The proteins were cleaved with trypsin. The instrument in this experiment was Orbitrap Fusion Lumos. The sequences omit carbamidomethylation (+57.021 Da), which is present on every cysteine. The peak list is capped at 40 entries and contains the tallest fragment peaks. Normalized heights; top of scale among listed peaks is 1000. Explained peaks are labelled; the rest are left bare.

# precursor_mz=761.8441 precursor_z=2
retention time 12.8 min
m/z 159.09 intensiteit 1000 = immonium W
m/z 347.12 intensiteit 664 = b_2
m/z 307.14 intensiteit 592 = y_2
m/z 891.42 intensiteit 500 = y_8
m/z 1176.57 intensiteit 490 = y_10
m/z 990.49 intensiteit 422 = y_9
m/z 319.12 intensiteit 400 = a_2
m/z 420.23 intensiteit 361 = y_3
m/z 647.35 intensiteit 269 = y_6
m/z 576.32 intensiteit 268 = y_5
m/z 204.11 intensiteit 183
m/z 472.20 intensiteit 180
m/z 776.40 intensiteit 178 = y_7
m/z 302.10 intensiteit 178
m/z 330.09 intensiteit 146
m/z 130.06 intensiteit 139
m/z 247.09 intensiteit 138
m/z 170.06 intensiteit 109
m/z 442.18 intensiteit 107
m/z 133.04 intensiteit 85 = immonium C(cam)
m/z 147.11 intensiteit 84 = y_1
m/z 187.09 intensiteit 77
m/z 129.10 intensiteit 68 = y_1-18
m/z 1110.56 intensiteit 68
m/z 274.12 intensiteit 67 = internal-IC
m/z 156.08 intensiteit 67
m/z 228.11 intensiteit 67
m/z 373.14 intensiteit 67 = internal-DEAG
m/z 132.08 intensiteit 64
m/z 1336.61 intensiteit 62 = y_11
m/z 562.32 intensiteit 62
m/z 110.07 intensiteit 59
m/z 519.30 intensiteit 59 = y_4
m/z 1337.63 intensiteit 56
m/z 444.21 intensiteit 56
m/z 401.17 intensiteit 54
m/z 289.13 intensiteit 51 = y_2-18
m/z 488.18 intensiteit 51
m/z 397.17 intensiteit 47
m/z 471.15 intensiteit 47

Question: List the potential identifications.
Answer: WCWVDEAGVICK - secure, 99%

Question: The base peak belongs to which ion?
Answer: Ion: immonium W. m/z: 159.09. Corresponds to the immonium ion of tryptophan.

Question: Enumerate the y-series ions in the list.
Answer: y1, y2, y3, y4, y5, y6, y7, y8, y9, y10 and y11.

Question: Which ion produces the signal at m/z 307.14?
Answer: The peak at m/z 307.14 comes from y_2, that is, the last 2 residues (CK), charge 1+.